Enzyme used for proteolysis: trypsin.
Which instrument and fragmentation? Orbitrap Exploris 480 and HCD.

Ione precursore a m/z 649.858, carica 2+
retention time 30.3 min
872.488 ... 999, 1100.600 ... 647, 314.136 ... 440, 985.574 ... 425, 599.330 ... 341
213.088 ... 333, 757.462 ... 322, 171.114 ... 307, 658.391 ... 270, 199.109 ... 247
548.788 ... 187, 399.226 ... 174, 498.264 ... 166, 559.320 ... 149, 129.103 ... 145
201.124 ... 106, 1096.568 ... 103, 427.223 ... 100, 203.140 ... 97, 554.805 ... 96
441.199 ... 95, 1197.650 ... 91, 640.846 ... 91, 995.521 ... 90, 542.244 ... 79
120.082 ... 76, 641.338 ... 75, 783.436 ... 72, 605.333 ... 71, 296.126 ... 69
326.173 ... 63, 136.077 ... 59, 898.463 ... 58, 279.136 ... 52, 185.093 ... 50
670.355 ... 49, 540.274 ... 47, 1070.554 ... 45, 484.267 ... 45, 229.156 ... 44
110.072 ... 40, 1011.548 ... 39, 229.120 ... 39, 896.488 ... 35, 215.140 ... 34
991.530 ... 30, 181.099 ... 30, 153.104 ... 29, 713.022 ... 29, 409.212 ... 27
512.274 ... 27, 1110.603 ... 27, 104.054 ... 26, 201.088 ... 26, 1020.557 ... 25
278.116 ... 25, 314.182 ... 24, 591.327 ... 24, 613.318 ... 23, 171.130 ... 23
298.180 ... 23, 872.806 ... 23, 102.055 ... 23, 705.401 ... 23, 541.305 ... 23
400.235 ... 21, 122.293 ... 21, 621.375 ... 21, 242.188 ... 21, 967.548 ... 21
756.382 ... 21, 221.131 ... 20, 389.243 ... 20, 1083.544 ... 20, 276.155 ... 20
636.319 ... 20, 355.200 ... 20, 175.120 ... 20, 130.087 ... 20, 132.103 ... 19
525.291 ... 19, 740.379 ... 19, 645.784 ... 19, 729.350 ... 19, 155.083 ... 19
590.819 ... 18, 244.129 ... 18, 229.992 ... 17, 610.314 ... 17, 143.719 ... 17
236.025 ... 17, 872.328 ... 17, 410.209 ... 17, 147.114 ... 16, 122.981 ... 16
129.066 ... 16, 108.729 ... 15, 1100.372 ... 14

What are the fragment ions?
872.488: y8, 1100.600: y10, 314.136: b3, 985.574: y9, 599.330: y11^2, 213.088: internal-PD, 757.462: y7, 171.114: a2, 658.391: y6, 199.109: b2, 548.788: b10^2, 399.226: a4, 559.320: y5, 201.124: internal-DI-CO, 1096.568: b10, 427.223: b4, 203.140: y2, 441.199: internal-PDID, 1197.650: y11, 640.846: precursor-H2O^2, 542.244: b5, 641.338: precursor-NH3^2, 605.333: b11^2, 296.126: b3-H2O, 326.173: internal-PDI, 185.093: internal-PD-CO, 540.274: b10-NH3^2, 484.267: b9^2, 229.120: internal-DI, 896.488: b8, 181.099: b2-H2O, 409.212: b4-H2O, 201.088: internal-AE, 102.055: immonium E, 740.379: b7, 590.819: y11-NH3^2

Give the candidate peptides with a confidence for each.
TPDIDVVRAELA
Est. probability: 99%
Alternative assignments: none found

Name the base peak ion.
The ion y8 accounts for m/z 872.488: the last 8 residues (DVVRAELA), charge 1+.

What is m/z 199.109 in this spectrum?
What appears at m/z 199.109 is b2, namely the first 2 residues (TP), charge 1+.

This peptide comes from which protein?
ATP synthase epsilon chain (atpC, A0A1M6HP96, Desulfofundulus thermosubterraneus), residues 110 to 121.

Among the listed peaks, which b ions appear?
b2, b3, b4, b5, b7, b8, b9, b10 and b11.